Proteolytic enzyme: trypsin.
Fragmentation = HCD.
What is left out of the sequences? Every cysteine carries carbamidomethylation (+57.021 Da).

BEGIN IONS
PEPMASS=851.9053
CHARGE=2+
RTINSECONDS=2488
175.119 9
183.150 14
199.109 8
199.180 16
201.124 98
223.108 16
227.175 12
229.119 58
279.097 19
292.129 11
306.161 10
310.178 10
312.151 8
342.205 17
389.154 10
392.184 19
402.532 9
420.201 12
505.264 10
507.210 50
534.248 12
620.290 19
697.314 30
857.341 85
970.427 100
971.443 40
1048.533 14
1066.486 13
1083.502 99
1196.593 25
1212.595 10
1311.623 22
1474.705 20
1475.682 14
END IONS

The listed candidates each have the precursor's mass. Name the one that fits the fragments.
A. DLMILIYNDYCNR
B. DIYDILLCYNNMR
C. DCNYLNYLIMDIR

DIYDILLCYNNMR, listed as B.

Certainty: firm, 99%
Matched peaks: y1 = 175.119; internal IL-CO = 199.180; a2 = 201.124; internal IL = 227.175; b2 = 229.119; internal YD = 279.097; y2 = 306.161; internal DIL = 342.205; b3 = 392.184; y3 = 420.201; internal IYDI = 505.264; b4 = 507.210; y4 = 534.248; b5 = 620.290; y5 = 697.314; y6 = 857.341; y7 = 970.427; y8-NH3 = 1066.486; y8 = 1083.502; y9 = 1196.593; y10 = 1311.623; y11 = 1474.705